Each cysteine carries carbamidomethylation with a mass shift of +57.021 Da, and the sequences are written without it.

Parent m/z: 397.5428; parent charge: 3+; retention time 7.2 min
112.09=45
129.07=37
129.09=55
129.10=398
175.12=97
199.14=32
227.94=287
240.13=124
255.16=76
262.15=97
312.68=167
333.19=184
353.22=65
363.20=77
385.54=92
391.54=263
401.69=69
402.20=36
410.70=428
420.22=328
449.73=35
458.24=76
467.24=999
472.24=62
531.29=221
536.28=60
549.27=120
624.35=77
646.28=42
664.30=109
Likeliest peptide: EKIRDESASR [99%]
Modified residues: none
Precursor mass error: +1.2 ppm
Share of listed intensity explained: 75%
Backbone bonds with an ion: 9 of 9
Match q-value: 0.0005
Order not shown by the fragments: none
Matched peaks:
  467.24 y8++
  410.70 y7++
  420.22 y4
  391.54 p-H2O+++
  531.29 y9++
  333.19 y3
  312.68 b5-H2O++
  240.13 b2-H2O
  549.27 y5
  664.30 y6
  175.12 y1
  262.15 y2
  624.35 b5-H2O
  458.24 y8-H2O++
  255.16 b4-H2O++
  401.69 y7-H2O++
  353.22 b3-H2O
  112.09 imm. R-NH3
  646.28 y6-H2O

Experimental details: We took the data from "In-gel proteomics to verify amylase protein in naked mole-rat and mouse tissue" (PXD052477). Species listed for the study: Mus musculus and Heterocephalus glaber. Recorded for this sample: extract: in-gel tryptic digest. For digestion, trypsin was used. Instrument: Orbitrap Exploris 480; fragmentation: HCD.